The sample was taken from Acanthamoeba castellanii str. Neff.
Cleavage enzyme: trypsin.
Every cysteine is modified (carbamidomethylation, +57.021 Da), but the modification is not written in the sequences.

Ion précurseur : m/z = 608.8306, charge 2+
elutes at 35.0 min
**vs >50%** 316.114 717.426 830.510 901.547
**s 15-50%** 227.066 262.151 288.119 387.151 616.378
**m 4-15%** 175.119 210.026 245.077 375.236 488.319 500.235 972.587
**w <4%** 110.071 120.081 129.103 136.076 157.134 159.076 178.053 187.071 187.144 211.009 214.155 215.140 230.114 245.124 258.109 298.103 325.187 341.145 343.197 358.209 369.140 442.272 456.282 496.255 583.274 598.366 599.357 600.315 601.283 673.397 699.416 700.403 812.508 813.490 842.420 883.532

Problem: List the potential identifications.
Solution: (+42.01)-SDAAITQLLSR - 0.99

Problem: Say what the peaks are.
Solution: y1 = 175.119 | y2 = 262.151 | y3 = 375.236 | y4 = 488.319 | y5 = 616.378 | y6 = 717.426 | y7 = 830.510 | y8 = 901.547 | y9 = 972.587 | b2 = 245.077 | b3 = 316.114 | b4 = 387.151 | b5 = 500.235 | b6 = 601.283 | b8 = 842.420 | y2-NH3 = 245.124 | y3-NH3 = 358.209 | y5-H2O = 598.366 | y5-NH3 = 599.357 | y6-H2O = 699.416 | y6-NH3 = 700.403 | y7-NH3 = 813.490 | y8-H2O = 883.532 | y8-H2O^2 = 442.272 | b2-H2O = 227.066 | b3-H2O = 298.103 | b4-H2O = 369.140 | b6-H2O = 583.274 | a3 = 288.119 | p-NH3^2 = 600.315 | int. DA-CO = 159.076 | int. DA = 187.071 | int. IT-CO = 187.144 | int. IT = 215.140 | int. TQ = 230.114 | int. DAA = 258.109 | int. ITQ-H2O = 325.187 | int. ITQ = 343.197 | int. ITQL = 456.282

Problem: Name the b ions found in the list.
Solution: b2, b3, b4, b5, b6 and b8.